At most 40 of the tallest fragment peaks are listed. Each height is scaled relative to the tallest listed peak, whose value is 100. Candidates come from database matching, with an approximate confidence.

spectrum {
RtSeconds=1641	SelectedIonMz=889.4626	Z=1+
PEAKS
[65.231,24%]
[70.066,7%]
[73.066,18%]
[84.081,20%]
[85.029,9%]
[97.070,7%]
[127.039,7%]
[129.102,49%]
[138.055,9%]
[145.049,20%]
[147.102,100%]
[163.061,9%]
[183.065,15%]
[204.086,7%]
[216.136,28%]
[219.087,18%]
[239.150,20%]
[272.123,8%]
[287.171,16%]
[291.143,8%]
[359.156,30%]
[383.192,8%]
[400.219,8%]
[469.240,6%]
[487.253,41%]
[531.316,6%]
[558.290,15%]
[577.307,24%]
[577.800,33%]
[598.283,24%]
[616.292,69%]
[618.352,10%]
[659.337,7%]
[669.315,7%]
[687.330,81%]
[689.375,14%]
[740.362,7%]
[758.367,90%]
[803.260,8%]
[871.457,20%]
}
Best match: AEASKEAAL (confidence 0.99)
PTMs: none
Monoisotopic mass: 888.4553 Da
Mass error: +0.1 ppm
Intensity explained: 54%
Bonds covered: 7 of 8
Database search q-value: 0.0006
Protein: HAUS augmin-like complex subunit 8 (HAUS8, Q9BT25)
Protein positions: 320-328
Organism: Homo sapiens
Measured neutral mass: 888.455 Da
Residues the ladder does not order: A1-E2
Assignments: y5 = 531.316, y6 = 618.352, y7 = 689.375, b3 = 272.123, b4 = 359.156, b5 = 487.253, b6 = 616.292, b7 = 687.330, b8 = 758.367, b5-H2O = 469.240, b6-H2O = 598.283, b7-H2O = 669.315, b8-H2O = 740.362, a7 = 659.337, precursor-H2O = 871.457, int(SK) = 216.136, int(ASK) = 287.171, int(KEAA) = 400.219, imm K-NH3 = 84.081

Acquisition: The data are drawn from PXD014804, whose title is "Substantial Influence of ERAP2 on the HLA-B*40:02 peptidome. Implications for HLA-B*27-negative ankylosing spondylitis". The sample was taken from Homo sapiens. The sample: strain: HMy2.C1R transfected with HLA-B*40:02; material: B lymphoblastoid cells; extract: HLA class I-bound peptides (W6/32 immunoaffinity, acid elution). No protease step here; the peptides were measured undigested. Which instrument and fragmentation? Q Exactive and HCD.